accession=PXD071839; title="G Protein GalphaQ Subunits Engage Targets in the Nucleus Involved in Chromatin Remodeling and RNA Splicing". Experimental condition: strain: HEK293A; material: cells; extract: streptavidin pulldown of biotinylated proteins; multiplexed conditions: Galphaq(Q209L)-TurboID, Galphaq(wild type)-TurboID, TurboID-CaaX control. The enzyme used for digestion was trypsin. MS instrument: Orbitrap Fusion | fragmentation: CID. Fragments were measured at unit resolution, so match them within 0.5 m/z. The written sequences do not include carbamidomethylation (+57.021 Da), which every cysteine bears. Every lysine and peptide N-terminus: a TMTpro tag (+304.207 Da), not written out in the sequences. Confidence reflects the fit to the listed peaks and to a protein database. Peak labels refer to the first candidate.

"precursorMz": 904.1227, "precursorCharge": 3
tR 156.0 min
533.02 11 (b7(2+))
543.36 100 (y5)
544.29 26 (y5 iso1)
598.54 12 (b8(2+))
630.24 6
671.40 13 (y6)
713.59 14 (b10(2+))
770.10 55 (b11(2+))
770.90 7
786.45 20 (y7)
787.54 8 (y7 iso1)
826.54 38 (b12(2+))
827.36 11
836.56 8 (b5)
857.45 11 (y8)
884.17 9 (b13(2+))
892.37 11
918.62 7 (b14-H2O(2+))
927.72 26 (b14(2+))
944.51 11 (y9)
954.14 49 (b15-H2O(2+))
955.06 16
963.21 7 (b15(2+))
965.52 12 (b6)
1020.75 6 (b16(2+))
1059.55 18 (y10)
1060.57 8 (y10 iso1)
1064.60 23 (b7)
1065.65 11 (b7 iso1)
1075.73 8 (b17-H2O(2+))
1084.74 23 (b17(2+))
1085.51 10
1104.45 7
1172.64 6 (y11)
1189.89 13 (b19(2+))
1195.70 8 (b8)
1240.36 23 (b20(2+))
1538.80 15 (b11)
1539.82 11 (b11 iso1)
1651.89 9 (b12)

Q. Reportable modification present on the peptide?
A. No.

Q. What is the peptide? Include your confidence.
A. LAFAEEVMDDILDSADQPLTGR, 99%